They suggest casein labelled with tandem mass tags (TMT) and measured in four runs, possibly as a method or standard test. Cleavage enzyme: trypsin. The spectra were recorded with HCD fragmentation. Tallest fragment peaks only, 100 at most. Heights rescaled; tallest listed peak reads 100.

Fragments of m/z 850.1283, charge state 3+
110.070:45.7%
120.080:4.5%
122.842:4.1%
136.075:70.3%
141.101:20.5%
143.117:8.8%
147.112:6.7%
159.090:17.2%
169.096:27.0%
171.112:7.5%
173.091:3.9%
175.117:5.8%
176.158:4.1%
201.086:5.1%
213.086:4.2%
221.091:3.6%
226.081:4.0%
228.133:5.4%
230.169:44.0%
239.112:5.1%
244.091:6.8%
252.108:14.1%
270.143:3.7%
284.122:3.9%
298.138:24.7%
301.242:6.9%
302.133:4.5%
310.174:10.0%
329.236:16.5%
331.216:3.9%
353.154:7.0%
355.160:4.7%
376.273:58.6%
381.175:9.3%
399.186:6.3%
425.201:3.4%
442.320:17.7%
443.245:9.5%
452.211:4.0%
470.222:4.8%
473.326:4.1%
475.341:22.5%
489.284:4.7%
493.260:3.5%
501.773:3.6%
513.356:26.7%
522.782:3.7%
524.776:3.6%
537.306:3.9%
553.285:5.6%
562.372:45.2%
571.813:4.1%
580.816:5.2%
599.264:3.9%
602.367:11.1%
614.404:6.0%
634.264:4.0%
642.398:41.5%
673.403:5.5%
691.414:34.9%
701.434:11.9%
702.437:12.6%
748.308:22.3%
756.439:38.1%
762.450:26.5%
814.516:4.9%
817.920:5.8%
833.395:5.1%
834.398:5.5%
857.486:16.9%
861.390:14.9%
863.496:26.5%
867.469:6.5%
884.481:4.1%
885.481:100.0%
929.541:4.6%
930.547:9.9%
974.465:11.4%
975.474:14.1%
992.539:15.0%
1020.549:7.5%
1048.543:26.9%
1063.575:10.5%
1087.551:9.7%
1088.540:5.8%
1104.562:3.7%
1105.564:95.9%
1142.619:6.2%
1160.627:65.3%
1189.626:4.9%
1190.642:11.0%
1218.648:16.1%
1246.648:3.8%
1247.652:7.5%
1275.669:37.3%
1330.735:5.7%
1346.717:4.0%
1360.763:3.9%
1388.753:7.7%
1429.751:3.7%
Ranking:
1. (tmt)-VLAENEYGIGLPAETAESVK(tmt) - 99%
PTMs: a TMT 6/10/11-plex tag on the N-terminus and a TMT 6/10/11-plex tag on K20 | Molecular formula: C108[13C]8H188N24[15N]2O37 | Matched intensity: 74% | Bond coverage: 19 of 19 | Order taken from the database: none
Assignments: b6 at 885.481; b8 at 1105.564; imm. Y at 136.075; y9 at 1160.627; y1 at 376.273; y3 at 562.372; intact tag at 230.169; b4 at 642.398; b5 at 756.439; b10 at 1275.669; y4 at 691.414; PA internal at 169.096; b7 at 1048.543; b3 at 513.356; y6 at 863.496; y5 at 762.450; PAE internal at 298.138; y2 at 475.341; PA-CO internal at 141.101; b2 at 442.320; a6 at 857.486; b1 at 329.236; b9 at 1218.648; y7 at 992.539; y8 at 1063.575; b8-H2O at 1087.551; GI-CO internal at 143.117; b11 at 1388.753; GI internal at 171.112; a7 at 1020.549; a1 at 301.242; EN internal at 244.091; b6-H2O at 867.469; PAET internal at 399.186; y9-H2O at 1142.619; a4 at 614.404; b8-NH3 at 1088.540; y11 at 1330.735; y4-H2O at 673.403; GIG internal at 228.133; y9^2 at 580.816; AE internal at 201.086; PAETA internal at 470.222; AET internal at 302.133; y9-H2O^2 at 571.813; EN-H2O internal at 226.081; a11 at 1360.763; TA internal at 173.091; PAETAE internal at 599.264; AET-H2O internal at 284.122; YG internal at 221.091